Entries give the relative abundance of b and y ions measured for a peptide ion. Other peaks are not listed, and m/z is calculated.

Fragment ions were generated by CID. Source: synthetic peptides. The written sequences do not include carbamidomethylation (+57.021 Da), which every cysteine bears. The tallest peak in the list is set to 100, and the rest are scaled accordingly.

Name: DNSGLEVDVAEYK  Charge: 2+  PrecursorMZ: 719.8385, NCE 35
230.077 [5] b2
310.176 [19] y2
317.109 [4] b3
374.131 [3] b4
412.213 [1] y7^2
439.219 [16] y3
487.215 [18] b5
510.256 [29] y4
533.277 [2] y9^2
561.787 [1] y10^2
609.324 [15] y5
616.257 [17] b6
662.325 [4] y12^2
715.326 [1] b7
724.351 [14] y6
823.420 [59] y7
830.353 [6] b8
929.421 [15] b9
952.462 [100] y8
1000.458 [12] b10
1065.546 [14] y9
1122.568 [26] y10
1129.501 [16] b11
1209.600 [22] y11
1292.564 [8] b12

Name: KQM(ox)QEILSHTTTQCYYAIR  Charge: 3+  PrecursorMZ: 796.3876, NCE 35
257.161 [3] b2
288.203 [6] y2
331.152 [3] b5^2
343.187 [7] y5^2
359.240 [12] y3
404.196 [7] b3
423.202 [6] y6^2
444.236 [8] b7^2
487.232 [7] y7^2
522.303 [35] y4
532.255 [12] b4
556.282 [24] b9^2
588.279 [7] y9^2
606.806 [58] b10^2
657.330 [29] b11^2
661.297 [20] b5
685.367 [44] y5
707.333 [73] y11^2
707.853 [73] b12^2
771.883 [27] b13^2
774.381 [58] b6
807.391 [18] y13^2
845.397 [77] y6
851.898 [19] b14^2
863.933 [51] y14^2
887.466 [37] b7
928.454 [25] y15^2
933.430 [30] b15^2
973.456 [79] y7
974.498 [73] b8
992.483 [24] y16^2
1014.961 [20] b16^2
1050.480 [29] b17^2
1066.001 [60] y17^2
1074.504 [84] y8
1107.022 [23] b18^2
1111.556 [26] b9
1130.030 [58] y18^2
1175.551 [100] y9
1212.604 [1] b10
1276.599 [69] y10
1313.652 [1] b11
1413.658 [5] y11
1414.699 [2] b12
1500.690 [6] y12

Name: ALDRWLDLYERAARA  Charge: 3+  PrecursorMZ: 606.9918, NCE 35
185.128 [1] b2
228.632 [1] b4^2
246.156 [1] y2
272.669 [3] y5^2
300.155 [1] b3
317.193 [1] y3
321.672 [1] b5^2
337.191 [1] y6^2
378.214 [1] b6^2
388.230 [2] y4
418.722 [1] y7^2
435.727 [1] b7^2
456.257 [1] b4
475.264 [100] y8^2
492.269 [1] b8^2
532.778 [2] y9^2
544.331 [1] y5
589.320 [4] y10^2
638.322 [1] b10^2
642.336 [1] b5
673.374 [1] y6
682.359 [6] y11^2
716.373 [2] b11^2
751.891 [2] b12^2
755.420 [1] b6
760.410 [1] y12^2
787.410 [3] b13^2
817.924 [1] y13^2
836.437 [1] y7
865.460 [1] b14^2
870.447 [44] b7
874.466 [1] y14^2
949.521 [1] y8
983.531 [3] b8
1064.548 [1] y9
1146.594 [1] b9
1275.637 [1] b10

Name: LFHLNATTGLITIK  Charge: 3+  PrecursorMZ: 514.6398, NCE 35
147.113 [1] y1
181.126 [1] y3^2
237.668 [2] y4^2
256.155 [1] b4^2
260.197 [3] y2
261.160 [5] b2
294.210 [3] y5^2
313.176 [3] b5^2
322.721 [3] y6^2
348.695 [6] b6^2
361.245 [16] y3
373.245 [38] y7^2
398.219 [7] b3
399.219 [38] b7^2
423.768 [21] y8^2
449.743 [27] b8^2
459.287 [2] y9^2
474.329 [31] y4
478.253 [33] b9^2
534.795 [11] b10^2
572.850 [6] y11^2
587.413 [21] y5
591.338 [8] b11^2
625.346 [9] b5
641.380 [6] y12^2
641.861 [6] b12^2
644.434 [100] y6
696.383 [18] b6
698.403 [7] b13^2
714.914 [5] y13^2
745.482 [74] y7
797.430 [16] b7
846.529 [6] y8
898.478 [1] b8
917.567 [1] y9
955.500 [2] b9
1031.609 [1] y10
1068.584 [1] b10

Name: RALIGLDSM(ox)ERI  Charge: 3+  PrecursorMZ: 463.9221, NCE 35
132.102 [1] y1
171.118 [2] b3^2
209.126 [1] y3^2
227.660 [1] b4^2
228.146 [1] b2
256.171 [4] b5^2
282.644 [5] y4^2
288.203 [13] y2
312.713 [30] b6^2
326.160 [51] y5^2
341.230 [16] b3
370.227 [13] b7^2
383.674 [63] y6^2
413.743 [20] b8^2
417.246 [48] y3
440.216 [10] y7^2
454.314 [41] b4
487.260 [21] b9^2
511.335 [100] b5
525.268 [2] y9^2
551.782 [10] b10^2
564.281 [25] y4
581.810 [1] y10^2
617.329 [2] y11^2
624.419 [62] b6
629.832 [92] b11^2
651.313 [35] y5
739.446 [26] b7
766.340 [44] y6
826.478 [3] b8
879.424 [1] y7
936.445 [1] y8
973.514 [1] b9

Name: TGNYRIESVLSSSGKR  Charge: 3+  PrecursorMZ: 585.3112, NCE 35
175.119 [4] y1
224.137 [1] y4^2
267.653 [3] y5^2
273.119 [1] b3
303.214 [1] y2
311.169 [11] y6^2
353.188 [1] b6^2
360.235 [8] y3
367.711 [15] y7^2
417.246 [6] y8^2
417.709 [6] b7^2
436.183 [1] b4
447.267 [20] y4
460.762 [7] y9^2
461.225 [9] b8^2
510.759 [15] b9^2
525.283 [2] y10^2
534.299 [39] y5
567.301 [18] b10^2
592.284 [4] b5
610.817 [4] b11^2
621.331 [100] y6
654.333 [1] b12^2
659.875 [3] y12^2
705.368 [4] b6
726.360 [3] b14^2
734.416 [50] y7
741.407 [10] y13^2
790.407 [9] b15^2
798.429 [16] y14^2
826.939 [9] y15^2
833.484 [3] y8
834.410 [13] b7
920.516 [5] y9
921.442 [15] b8
1020.511 [39] b9
1049.559 [1] y10
1133.595 [7] b10
1162.643 [1] y11
1220.627 [1] b11
1307.659 [1] b12
1394.691 [1] b13
1451.713 [1] b14

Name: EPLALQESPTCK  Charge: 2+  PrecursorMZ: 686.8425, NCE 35
227.103 [1] b2
307.143 [4] y2
340.187 [1] b3
408.191 [3] y3
411.224 [3] b4
425.192 [3] y7^2
481.734 [4] y8^2
505.244 [71] y4
517.253 [8] y9^2
524.308 [7] b5
573.795 [19] y10^2
592.276 [74] y5
622.321 [3] y11^2
652.366 [5] b6
721.319 [78] y6
781.409 [7] b7
849.377 [100] y7
868.441 [8] b8
962.461 [50] y8
965.494 [1] b9
1033.498 [18] y9
1066.542 [1] b10
1146.582 [3] y10
1226.572 [2] b11
1243.635 [1] y11

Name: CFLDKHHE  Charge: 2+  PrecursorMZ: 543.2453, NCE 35
285.119 [75] y2
308.106 [43] b2
333.154 [1] y5^2
389.696 [7] y6^2
401.189 [2] b6^2
421.190 [37] b3
422.178 [53] y3
463.230 [16] y7^2
469.719 [100] b7^2
536.217 [47] b4
550.273 [29] y4
664.312 [12] b5
665.300 [42] y5
778.384 [64] y6
801.371 [10] b6
925.453 [2] y7
938.430 [10] b7

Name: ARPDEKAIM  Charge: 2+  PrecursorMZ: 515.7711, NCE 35
150.058 [2] y1
228.146 [16] b2
263.142 [16] y2
285.138 [1] b5^2
296.162 [1] y5^2
325.198 [1] b3
334.180 [2] y3
349.185 [5] b6^2
384.704 [39] b7^2
402.202 [2] y7^2
440.225 [34] b4
441.246 [100] b8^2
462.274 [7] y4
480.253 [7] y8^2
569.268 [12] b5
591.317 [12] y5
697.363 [34] b6
706.344 [1] y6
768.400 [26] b7
803.397 [10] y7
881.484 [4] b8

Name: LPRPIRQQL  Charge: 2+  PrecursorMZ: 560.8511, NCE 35
211.144 [1] b2
260.160 [1] y2
329.206 [1] y5^2
367.245 [8] b3
388.219 [5] y3
431.275 [7] b7^2
455.783 [10] y7^2
464.298 [2] b4
495.304 [22] b8^2
504.309 [100] y8^2
544.320 [10] y4
577.382 [2] b5
657.404 [1] y5
733.483 [3] b6
754.457 [20] y6
861.542 [1] b7
910.558 [1] y7
989.600 [1] b8
1007.611 [1] y8

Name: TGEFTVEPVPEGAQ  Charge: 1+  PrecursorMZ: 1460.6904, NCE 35
435.187 [1] b4
501.230 [48] y5
536.235 [1] b5
600.299 [1] y6
635.304 [4] b6
697.352 [66] y7
764.346 [8] b7
826.394 [47] y8
861.399 [5] b8
925.463 [5] y9
960.467 [100] b9
1026.510 [6] y10
1057.520 [1] b10
1173.579 [8] y11
1186.563 [24] b11
1243.584 [9] b12
1302.621 [1] y12
1314.621 [60] b13
1359.643 [1] y13